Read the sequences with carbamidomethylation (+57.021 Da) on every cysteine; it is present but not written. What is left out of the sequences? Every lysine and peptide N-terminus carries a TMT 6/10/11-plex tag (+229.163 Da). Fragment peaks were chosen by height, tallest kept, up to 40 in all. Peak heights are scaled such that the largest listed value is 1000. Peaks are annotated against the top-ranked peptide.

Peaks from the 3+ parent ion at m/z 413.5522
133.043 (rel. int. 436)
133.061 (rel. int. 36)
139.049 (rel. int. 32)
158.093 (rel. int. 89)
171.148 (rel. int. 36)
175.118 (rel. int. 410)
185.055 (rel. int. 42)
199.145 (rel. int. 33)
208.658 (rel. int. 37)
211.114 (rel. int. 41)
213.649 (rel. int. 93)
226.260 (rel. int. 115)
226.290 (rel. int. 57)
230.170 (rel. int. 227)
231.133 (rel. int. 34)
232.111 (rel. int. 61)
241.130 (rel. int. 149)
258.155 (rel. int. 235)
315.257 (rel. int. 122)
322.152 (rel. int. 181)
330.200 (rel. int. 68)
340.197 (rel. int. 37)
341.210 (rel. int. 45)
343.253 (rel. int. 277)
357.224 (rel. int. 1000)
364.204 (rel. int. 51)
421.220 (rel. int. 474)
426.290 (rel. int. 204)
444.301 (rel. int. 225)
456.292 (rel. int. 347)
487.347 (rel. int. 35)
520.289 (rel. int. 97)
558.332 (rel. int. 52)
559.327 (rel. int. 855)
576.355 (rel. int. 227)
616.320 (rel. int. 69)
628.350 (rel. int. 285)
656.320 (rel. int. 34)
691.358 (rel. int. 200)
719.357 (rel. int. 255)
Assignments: y3-CH4SO (357.224), b3 (559.327), y3 (421.220), Imm-C(cam) (133.043), y1 (175.118), y4-CH4SO (456.292), b1 (343.253), b4 (719.357), y2-CH4SO (258.155), whole tag (230.170), b2 (444.301), b2-H2O (426.290), a4 (691.358), y2 (322.152), a1 (315.257), y4 (520.289), y1-NH3 (158.093), y5-CH4SO (616.320), y3++ (211.114), VV-CO internal (171.148), VV internal (199.145)
Proposed peptides: {"LTDCVVM[Oxidation]R": 0.99}
Modifications: oxidation on M7; Molecular formula: C48[13C]4H92N13[15N]O16S2; Bonds covered: 7 of 7; Neutral mass: 1237.635 Da

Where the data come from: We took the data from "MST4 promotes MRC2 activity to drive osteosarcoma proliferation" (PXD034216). The sample is from Homo sapiens. Recorded for this sample: strain: SaOS-2; material: osteosarcoma cells; tmt mix: MST4 overexpression and empty vector control, three replicates each. The protease here was trypsin. Precursors were fragmented using HCD; instrument: Orbitrap Fusion.